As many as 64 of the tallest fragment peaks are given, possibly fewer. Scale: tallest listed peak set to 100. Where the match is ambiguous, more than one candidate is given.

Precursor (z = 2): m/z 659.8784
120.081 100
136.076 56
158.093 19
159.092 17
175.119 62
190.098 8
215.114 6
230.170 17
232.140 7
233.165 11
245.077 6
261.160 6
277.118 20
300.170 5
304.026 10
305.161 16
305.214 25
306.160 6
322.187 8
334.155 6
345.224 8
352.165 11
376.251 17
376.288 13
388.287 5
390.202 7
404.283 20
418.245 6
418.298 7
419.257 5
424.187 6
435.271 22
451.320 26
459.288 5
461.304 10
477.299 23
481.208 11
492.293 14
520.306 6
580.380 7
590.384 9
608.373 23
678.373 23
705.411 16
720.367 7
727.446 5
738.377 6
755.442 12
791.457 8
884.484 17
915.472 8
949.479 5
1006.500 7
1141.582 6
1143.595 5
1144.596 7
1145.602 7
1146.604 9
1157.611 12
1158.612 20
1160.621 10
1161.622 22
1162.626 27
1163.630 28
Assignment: [+304.2071]-VGFFELFR
Estimated confidence: 0.99
Theoretical neutral mass: 1317.7406 Da
Share of listed intensity explained: 44%
Cleavages seen: 7 of 7
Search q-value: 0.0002
Neutral mass: 1317.742 Da
Peak annotations: imm(F) 120.081 | y1 175.119 | tag ion 305.214 | b3 608.373 | y3 435.271 | b1 404.283 | y1-NH3 158.093 | b5 884.484 | y2-NH3 305.161 | a1 376.288 | b4 755.442 | internal GFF 352.165 | internal GFFE 481.208 | b2 461.304 | y7 915.472 | y2 322.187 | a3 580.380 | internal FEL 390.202 | internal FFE 424.187 | y3-NH3 418.245 | a4 727.446

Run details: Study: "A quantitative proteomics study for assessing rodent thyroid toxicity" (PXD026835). Taxon: Rattus norvegicus. Recorded for this sample: strain: Wistar (RjHan:WI), male; material: liver; fraction: 1. Digestion of the proteins employed trypsin. Tandem mass spectra were obtained on Q Exactive HF by means of HCD fragmentation.